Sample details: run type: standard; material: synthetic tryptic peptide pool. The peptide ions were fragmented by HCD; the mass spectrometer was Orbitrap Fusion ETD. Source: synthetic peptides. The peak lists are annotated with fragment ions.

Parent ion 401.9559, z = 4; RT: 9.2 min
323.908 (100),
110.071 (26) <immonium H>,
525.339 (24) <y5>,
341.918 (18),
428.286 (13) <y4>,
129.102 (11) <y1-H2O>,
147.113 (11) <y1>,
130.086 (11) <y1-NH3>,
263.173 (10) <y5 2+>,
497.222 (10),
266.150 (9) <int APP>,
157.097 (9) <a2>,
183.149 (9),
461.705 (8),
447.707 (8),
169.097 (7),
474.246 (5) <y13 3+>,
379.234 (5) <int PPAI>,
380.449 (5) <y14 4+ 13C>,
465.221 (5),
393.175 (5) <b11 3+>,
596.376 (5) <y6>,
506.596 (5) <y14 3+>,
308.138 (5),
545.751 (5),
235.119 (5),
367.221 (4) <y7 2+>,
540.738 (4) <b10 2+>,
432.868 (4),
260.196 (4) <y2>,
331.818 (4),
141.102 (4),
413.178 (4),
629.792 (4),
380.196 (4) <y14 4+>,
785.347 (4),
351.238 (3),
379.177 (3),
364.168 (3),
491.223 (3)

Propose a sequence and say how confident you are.
SPANNHNHHAPPAIK, probability 99%